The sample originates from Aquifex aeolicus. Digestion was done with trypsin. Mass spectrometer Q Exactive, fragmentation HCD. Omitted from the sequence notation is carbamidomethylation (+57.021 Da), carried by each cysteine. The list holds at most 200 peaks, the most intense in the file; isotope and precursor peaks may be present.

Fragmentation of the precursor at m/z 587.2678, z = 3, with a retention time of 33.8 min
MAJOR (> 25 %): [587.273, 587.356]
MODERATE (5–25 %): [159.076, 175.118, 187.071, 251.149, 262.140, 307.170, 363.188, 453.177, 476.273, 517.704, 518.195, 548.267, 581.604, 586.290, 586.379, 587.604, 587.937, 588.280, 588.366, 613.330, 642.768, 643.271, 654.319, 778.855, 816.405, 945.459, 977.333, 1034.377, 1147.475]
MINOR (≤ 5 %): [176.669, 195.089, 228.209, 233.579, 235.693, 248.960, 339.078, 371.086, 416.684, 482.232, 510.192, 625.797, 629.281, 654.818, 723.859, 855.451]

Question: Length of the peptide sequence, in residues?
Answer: It contains 15 residues.

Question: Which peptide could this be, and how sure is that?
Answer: GEEHGHEEEIHLTDK, probability 0.99

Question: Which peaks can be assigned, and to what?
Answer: y2 (262.140), y3 (363.188), y4 (476.273), y5 (613.330), y5²⁺ (307.170), y7 (855.451), y10²⁺ (625.797), y11²⁺ (654.319), y12³⁺ (482.232), b2 (187.071), b4 (453.177), b5 (510.192), b9 (1034.377), b9²⁺ (517.704), b10 (1147.475), b11²⁺ (642.768), y9-H2O²⁺ (548.267), y13-NH3²⁺ (778.855), a2 (159.076), parent-NH3³⁺ (581.604), int(HG) (195.089), int(IH) (251.149), b11²⁺ isotope (643.271), y11²⁺ isotope (654.818)